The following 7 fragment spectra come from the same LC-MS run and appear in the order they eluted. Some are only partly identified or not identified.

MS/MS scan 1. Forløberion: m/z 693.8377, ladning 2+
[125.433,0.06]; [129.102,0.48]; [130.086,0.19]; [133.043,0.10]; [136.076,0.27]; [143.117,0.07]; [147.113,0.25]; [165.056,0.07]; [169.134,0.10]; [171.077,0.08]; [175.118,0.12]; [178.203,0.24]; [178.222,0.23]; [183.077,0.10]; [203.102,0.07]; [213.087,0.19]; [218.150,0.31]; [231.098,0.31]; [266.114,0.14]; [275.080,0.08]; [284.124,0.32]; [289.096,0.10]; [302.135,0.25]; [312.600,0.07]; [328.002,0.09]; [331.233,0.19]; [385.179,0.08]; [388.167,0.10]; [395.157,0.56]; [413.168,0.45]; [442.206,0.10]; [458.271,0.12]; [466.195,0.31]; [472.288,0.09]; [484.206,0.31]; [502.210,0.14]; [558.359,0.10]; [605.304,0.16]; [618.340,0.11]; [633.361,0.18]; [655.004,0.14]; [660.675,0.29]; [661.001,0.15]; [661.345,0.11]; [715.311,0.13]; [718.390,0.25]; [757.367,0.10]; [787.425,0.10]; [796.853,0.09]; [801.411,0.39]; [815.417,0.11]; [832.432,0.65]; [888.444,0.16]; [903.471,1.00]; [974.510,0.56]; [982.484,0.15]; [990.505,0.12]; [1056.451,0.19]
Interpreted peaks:
  147.113 y1
  218.150 y2
  331.233 y3
  558.359 y5
  718.390 y6
  832.432 y7
  903.471 y8
  974.510 y9
  183.077 b2
  284.124 b3
  413.168 b4
  484.206 b5
  1056.451 b10
  129.102 y1-H2O
  130.086 y1-NH3
  815.417 y7-NH3
  266.114 b3-H2O
  395.157 b4-H2O
  466.195 b5-H2O
  203.102 int. TE-CO
  213.087 int. TE-H2O
  231.098 int. TE
  275.080 int. NC[Carbamidomethyl]
  302.135 int. ATE
  388.167 int. C[Carbamidomethyl]NL
  502.210 int. NC[Carbamidomethyl]NL
  133.043 imm. C(cam)
Leading candidate: [Glu->pyro-Glu]-EATEAANC[Carbamidomethyl]NLLAK [0.75]; or other [0.25]
Precursor neutral mass: 1385.661 Da

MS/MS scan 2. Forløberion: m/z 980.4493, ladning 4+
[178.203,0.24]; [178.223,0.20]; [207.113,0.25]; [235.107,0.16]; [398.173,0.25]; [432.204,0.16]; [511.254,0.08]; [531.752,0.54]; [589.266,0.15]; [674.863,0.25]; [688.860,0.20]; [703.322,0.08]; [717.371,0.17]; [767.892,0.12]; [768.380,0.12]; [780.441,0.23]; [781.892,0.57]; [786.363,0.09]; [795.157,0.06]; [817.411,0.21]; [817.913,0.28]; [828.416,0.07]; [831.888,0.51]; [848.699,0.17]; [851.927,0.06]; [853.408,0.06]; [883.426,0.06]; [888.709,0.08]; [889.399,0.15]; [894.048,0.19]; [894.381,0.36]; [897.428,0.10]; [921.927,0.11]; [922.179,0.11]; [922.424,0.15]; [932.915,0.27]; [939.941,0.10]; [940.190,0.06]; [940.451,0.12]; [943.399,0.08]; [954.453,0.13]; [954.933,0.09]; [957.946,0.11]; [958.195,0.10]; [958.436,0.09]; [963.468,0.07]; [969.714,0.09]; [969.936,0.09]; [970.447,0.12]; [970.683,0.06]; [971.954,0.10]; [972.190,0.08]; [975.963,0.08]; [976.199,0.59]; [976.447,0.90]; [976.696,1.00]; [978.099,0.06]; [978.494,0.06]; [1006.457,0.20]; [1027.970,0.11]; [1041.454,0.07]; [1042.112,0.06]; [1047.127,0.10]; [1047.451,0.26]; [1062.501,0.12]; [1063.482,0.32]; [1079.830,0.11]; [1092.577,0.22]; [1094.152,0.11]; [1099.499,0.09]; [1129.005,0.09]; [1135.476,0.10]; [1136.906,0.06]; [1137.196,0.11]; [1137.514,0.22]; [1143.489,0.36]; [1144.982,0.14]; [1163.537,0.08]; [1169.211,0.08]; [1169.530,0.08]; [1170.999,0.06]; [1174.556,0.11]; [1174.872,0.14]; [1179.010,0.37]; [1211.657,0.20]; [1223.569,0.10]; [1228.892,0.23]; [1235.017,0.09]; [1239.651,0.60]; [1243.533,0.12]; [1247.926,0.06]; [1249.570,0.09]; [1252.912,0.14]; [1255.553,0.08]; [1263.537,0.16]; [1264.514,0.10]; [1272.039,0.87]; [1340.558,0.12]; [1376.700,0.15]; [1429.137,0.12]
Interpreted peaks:
  432.204 y3
  1062.501 y8
  531.752 y8++
  589.266 y9++
  703.322 y11++
  831.888 y13++
  889.399 y14++
  932.915 y15++
  1006.457 y16++
  1063.482 y17++
  1143.489 y18++
  1179.010 y19++
  1243.533 y20++
  1272.039 y21++
  1340.558 y22++
  894.048 y22+++
  1047.127 y26+++
  1174.556 y29+++
  1228.892 y30+++
  921.927 y30++++
  235.107 b2
  398.173 b3
  511.254 b4
  780.441 b6
  1092.577 b9
  1239.651 b10
  1376.700 b11
  688.860 b11++
  717.371 b12++
  781.892 b13++
  817.411 b14++
  897.428 b15++
  954.453 b16++
  1027.970 b17++
  1129.005 b19++
  1429.137 b24++
  786.363 y6-NH3
  1235.017 y20-NH3++
  1263.537 y21-NH3++
  207.113 a2
  1211.657 a10
  975.963 parent-H2O++++
  976.199 parent-NH3++++
  817.913 b14++ isotope
  894.381 y22+++ isotope
  922.179 y30++++ isotope
  922.424 y30++++ 2nd isotope
  976.447 parent-NH3++++ isotope
  976.696 parent-NH3++++ 2nd isotope
Leading candidate: YAYLLRPSQFHGEAC[Carbamidomethyl]NFSDKEVEDC[Carbamidomethyl]VTNRPC[Carbamidomethyl]R [0.75]; or other [0.25]
Precursor neutral mass: 3917.768 Da

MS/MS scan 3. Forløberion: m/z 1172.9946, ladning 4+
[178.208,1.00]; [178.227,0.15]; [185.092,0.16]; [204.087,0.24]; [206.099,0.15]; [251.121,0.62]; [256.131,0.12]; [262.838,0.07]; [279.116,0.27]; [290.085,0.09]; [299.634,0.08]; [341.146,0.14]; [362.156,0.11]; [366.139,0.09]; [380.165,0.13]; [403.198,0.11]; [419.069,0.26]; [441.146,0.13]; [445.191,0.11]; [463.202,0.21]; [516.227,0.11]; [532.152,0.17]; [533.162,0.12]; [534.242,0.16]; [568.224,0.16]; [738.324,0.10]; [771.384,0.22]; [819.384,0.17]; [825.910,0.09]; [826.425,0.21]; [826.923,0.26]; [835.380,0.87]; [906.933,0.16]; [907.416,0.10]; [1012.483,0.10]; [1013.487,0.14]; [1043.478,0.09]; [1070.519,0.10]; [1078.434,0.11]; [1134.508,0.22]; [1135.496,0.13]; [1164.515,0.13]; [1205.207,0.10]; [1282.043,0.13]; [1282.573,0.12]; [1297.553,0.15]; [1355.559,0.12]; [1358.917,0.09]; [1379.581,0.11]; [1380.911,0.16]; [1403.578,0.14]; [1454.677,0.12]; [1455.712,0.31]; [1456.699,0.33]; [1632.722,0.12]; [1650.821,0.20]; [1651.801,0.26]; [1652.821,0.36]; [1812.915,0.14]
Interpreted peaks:
  568.224 y4
  738.324 y6
  835.380 y7
  1134.508 y10
  1297.553 y11
  1632.722 y14
  1282.043 y22++
  1403.578 y36+++
  279.116 b2
  380.165 b3
  771.384 y7-CH4SO
  1013.487 y9-CH4SO
  362.156 b3-H2O
  463.202 b4-H2O
  534.242 b5-H2O
  251.121 a2
  341.146 int. PDQ
Leading candidate: MFTTAPDQVDKEDEDFQESNKMHSMN[Deamidated]GFMYGNQPGLNM[Oxidation]C[Carbamidomethyl]K [0.50]; or MFTTAPDQVDKEDEDFQESNKMHSMNGFMYGNQPGLNM[Oxidation]C[Carbamidomethyl]K with an M+1 precursor [0.25]; or MFTTAPDQVDKEDEDFQESN[Deamidated]KMHSMNGFMYGNQPGLNM[Oxidation]C[Carbamidomethyl]K [0.10]
A deamidated peptide is hard to tell from a heavier isotope of the unmodified one.
Precursor neutral mass: 4687.949 Da

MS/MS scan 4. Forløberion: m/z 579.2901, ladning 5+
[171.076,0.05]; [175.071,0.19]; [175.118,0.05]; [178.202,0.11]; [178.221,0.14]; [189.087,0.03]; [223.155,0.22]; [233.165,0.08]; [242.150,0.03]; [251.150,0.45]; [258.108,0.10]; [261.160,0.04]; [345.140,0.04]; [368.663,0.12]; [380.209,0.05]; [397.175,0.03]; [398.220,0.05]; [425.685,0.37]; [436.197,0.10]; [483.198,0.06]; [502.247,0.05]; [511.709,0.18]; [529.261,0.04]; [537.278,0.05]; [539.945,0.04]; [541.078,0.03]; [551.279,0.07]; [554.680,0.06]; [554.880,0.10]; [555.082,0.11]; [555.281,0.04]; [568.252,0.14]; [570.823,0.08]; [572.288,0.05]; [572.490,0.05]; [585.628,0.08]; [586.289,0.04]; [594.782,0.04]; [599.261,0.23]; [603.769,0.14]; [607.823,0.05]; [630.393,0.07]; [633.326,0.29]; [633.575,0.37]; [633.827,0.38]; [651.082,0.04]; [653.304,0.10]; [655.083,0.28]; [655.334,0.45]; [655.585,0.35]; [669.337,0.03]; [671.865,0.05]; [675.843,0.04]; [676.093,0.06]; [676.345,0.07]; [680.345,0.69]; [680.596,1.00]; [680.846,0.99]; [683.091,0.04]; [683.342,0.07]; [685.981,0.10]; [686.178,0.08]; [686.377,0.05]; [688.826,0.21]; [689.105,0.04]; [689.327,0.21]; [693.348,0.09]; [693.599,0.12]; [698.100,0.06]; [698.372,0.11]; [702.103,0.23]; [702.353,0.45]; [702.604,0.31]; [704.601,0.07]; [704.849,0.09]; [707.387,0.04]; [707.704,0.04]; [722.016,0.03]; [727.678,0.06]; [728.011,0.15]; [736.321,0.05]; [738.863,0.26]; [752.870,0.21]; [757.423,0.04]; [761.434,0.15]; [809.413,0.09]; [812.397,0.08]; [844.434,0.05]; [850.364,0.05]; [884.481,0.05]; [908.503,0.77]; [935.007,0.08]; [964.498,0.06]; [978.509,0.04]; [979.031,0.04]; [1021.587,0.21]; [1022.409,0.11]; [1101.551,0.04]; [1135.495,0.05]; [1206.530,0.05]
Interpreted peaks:
  175.118 y1
  436.197 y3
  599.261 y4
  736.321 y5
  368.663 y5++
  397.175 y6++
  850.364 y7
  425.685 y7++
  483.198 y8++
  1022.409 y9
  511.709 y9++
  1135.495 y10
  568.252 y10++
  1206.530 y11
  603.769 y11++
  653.304 y12++
  688.826 y13++
  752.870 y14++
  502.247 y14+++
  809.413 y15++
  539.945 y15+++
  585.628 y16+++
  175.071 b2
  258.108 b3-H2O
  345.140 b4-H2O
  689.327 y13++ isotope
Leading candidate: SSTSPDRIFFHLKAVALGDGGHYTC[Carbamidomethyl]R [0.75]; or other [0.25]
Precursor neutral mass: 2891.414 Da

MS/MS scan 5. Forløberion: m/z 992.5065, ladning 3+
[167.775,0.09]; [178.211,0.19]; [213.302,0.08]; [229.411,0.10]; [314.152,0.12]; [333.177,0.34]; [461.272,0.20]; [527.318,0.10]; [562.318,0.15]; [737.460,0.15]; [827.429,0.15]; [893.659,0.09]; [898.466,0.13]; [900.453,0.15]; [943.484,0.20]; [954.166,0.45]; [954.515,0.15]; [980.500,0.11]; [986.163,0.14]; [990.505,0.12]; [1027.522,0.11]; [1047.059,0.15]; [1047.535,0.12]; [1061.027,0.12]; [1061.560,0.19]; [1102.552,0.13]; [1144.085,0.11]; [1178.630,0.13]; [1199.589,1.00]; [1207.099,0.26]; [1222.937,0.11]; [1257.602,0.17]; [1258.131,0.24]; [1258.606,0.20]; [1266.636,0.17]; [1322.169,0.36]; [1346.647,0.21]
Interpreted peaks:
  333.177 y3
  461.272 y4
  562.318 y5
  1207.099 b20++
  1257.602 b21++
  986.163 parent-H2O+++
Leading candidate: DGNTLTYYRRPWNVASLIYETKGEK with an M+1 precursor [0.60]; or other [0.40]
Precursor neutral mass: 2974.498 Da (M+1 peak)

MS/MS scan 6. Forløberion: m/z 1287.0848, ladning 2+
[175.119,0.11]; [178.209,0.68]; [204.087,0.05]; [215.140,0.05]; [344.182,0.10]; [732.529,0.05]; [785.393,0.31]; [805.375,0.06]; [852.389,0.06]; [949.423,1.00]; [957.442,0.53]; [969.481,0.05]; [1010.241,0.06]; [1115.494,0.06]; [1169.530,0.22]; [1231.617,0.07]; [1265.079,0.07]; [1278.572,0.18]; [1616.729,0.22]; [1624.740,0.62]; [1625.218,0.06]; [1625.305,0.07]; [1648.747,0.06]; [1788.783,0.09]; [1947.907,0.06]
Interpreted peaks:
  175.119 y1
  785.393 y6
  957.442 y8
  1169.530 y10
  1624.740 y14
  1115.494 y20++
  215.140 b2
  344.182 b3
  949.423 b9
  1616.729 b15
  1788.783 b17
  1278.572 parent-NH3++
Leading candidate: TLEIPGNSDPNMIPDGDFNSYVR with a sodium ion in place of a proton (+21.982 Da); the site is not settled [0.40]; or other [0.60]
Precursor neutral mass: 2572.155 Da

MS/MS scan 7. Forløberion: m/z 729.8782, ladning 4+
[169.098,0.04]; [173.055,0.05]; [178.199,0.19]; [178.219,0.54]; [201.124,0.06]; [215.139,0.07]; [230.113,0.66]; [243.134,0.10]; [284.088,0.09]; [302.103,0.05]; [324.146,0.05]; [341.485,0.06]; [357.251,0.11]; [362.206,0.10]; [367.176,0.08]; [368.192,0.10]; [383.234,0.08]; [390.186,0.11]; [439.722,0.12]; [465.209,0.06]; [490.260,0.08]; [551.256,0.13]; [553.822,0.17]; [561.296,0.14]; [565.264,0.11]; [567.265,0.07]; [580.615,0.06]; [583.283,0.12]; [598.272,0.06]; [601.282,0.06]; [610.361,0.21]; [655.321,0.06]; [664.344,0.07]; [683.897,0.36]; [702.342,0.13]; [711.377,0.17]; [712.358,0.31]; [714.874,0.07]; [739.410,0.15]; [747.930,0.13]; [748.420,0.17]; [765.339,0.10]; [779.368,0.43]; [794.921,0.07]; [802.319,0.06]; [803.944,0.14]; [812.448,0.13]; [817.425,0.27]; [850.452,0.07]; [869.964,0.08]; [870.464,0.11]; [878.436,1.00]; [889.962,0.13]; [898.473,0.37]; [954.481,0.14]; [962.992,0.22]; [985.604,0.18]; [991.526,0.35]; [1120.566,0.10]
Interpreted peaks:
  561.296 y14+++
  898.473 y15++
  962.992 y16++
  878.436 b7
  439.722 b7++
  991.526 b8
  1120.566 b9
  889.962 y15-NH3++
  954.481 y16-NH3++
Leading candidate: KLYQDVMLENFRNLLSVGHQAFHR with an M+1 precursor [0.20]; or KLYQDVMLENFRN[Deamidated]LLSVGHQAFHR [0.05]; or other [0.75]
A deamidated peptide is hard to tell from a heavier isotope of the unmodified one.
Precursor neutral mass: 2915.484 Da (M+1 peak)

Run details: Species sampled: Macaca mulatta. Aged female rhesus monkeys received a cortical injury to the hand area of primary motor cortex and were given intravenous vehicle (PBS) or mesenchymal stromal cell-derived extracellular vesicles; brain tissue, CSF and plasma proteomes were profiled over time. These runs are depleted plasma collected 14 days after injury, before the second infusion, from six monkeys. The protein sample was treated with trypsin for digestion. MS/MS on Orbitrap Fusion Lumos, fragmentation by HCD.